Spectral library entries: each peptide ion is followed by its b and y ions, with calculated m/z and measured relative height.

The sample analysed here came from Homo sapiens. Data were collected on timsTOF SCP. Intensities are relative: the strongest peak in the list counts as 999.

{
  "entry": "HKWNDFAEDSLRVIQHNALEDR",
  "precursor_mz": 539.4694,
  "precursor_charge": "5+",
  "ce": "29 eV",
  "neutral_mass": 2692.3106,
  "mz": [266.161, 290.146, 341.159, 414.693, 419.188, 452.240, 532.273, 548.281, 566.283, 572.246, 603.310, 681.310, 717.353, 833.437, 854.411, 933.477],
  "relInt": [377, 211, 821, 999, 588, 821, 577, 744, 599, 588, 621, 588, 733, 655, 111, 710],
  "ion": ["b2", "y2", "b5++", "b6++", "y3", "b3", "y4", "y9++", "b4", "b9++", "y5", "b5", "y6", "y14++", "y7", "y16++"]
}

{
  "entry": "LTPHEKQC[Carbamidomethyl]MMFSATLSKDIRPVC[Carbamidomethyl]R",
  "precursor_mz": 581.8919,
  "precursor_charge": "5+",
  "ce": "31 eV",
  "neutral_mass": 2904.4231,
  "mz": [400.732, 434.218, 449.251, 458.245, 522.293, 531.271, 565.809, 622.351, 672.874, 702.317, 706.388, 708.393, 745.833, 751.909, 781.352, 800.456, 915.483],
  "relInt": [999, 94, 362, 359, 219, 334, 425, 414, 219, 122, 202, 386, 136, 386, 237, 157, 84],
  "ion": ["y6++", "y3", "b4", "y7++", "y8++", "y4", "y9++", "y10++", "y11++", "b11++", "b6", "y12++", "b12++", "y13++", "b13++", "y6", "y7"]
}

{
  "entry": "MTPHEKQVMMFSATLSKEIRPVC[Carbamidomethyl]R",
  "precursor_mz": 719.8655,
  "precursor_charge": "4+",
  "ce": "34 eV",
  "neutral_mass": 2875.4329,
  "mz": [233.095, 335.150, 400.732, 426.705, 467.207, 476.239, 529.300, 531.271, 541.760, 572.816, 596.250, 607.280, 629.358, 679.882, 687.372, 715.401, 724.330, 724.345, 758.917, 800.456, 810.373, 832.451, 852.403, 897.971, 910.431, 929.499, 963.492, 974.478, 1082.512],
  "relInt": [579, 285, 353, 593, 270, 736, 398, 556, 683, 977, 496, 188, 346, 706, 661, 699, 436, 511, 999, 90, 68, 481, 398, 383, 338, 248, 631, 654, 83],
  "ion": ["b2", "y2", "y6++", "b7++", "b4", "b8++", "y8++", "y4", "b9++", "y9++", "b5", "b10++", "y10++", "y11++", "y5", "y12++", "b12++", "b6", "y13++", "y6", "b14++", "y14++", "b7", "y15++", "b16++", "y7", "y16++", "b17++", "b9"]
}

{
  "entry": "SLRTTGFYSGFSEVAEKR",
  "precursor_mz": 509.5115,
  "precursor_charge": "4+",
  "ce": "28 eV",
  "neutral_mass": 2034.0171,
  "mz": [216.632, 303.214, 308.674, 357.224, 432.257, 503.294, 511.767, 555.283, 602.362, 616.341, 717.338, 731.405, 763.410, 818.437, 965.505, 1022.527],
  "relInt": [335, 414, 378, 278, 371, 457, 392, 564, 321, 999, 507, 250, 314, 285, 214, 64],
  "ion": ["y3++", "y2", "b6++", "b3", "y3", "y4", "y9++", "y10++", "y5", "b6", "b13++", "y6", "b7", "y7", "y8", "y9"]
}